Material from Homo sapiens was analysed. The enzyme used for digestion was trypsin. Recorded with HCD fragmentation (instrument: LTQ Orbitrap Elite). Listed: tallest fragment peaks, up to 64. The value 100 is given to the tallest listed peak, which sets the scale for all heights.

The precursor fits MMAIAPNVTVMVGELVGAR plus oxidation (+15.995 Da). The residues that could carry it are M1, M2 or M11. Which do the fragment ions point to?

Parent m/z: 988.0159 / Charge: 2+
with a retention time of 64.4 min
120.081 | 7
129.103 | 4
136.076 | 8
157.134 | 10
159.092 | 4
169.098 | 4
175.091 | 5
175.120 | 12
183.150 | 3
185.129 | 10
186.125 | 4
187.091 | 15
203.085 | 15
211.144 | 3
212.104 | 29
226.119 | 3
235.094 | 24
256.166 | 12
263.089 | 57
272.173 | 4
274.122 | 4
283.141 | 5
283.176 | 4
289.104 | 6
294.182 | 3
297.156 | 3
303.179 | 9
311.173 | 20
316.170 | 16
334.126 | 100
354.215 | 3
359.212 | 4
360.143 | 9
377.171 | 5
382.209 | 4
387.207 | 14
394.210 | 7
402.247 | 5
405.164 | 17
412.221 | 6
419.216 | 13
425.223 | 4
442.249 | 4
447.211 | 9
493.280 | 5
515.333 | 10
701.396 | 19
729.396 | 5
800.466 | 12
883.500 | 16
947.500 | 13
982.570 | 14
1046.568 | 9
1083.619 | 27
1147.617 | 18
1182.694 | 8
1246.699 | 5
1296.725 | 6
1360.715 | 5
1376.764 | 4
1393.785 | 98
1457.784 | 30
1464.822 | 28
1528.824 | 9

The site that agrees with b2 at 263.089, b3 at 334.126 and y14 at 1457.784 is M11 and not M2. On the basis of b2 at 263.089, b3 at 334.126 and y14 at 1457.784, the site that fits is M11, not M1. The location is M11: MMAIAPNVTVM[Oxidation]VGELVGAR.

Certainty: almost certain, 99%
Fragment matches:
internal AI-CO 157.134
internal AP 169.098
internal MA-CO 175.091
y1 175.120
internal AI 185.129
internal MA 203.085
internal PN 212.104
a2 235.094
internal AIA 256.166
b2 263.089
internal APN 283.141
y3 303.179
internal PNV 311.173
internal MAI 316.170
b3 334.126
internal APNV 382.209
internal MAIA 387.207
y4 402.247
internal PNVT 412.221
a4 419.216
b4 447.211
y5 515.333
y7 701.396
y14^2 729.396
y8 800.466
y9-CH4SO 883.500
y9 947.500
y10-CH4SO 982.570
y10 1046.568
y11-CH4SO 1083.619
y11 1147.617
y12-CH4SO 1182.694
y13-CH4SO 1296.725
y14-CH4SO 1393.785
y14 1457.784
y15-CH4SO 1464.822
y15 1528.824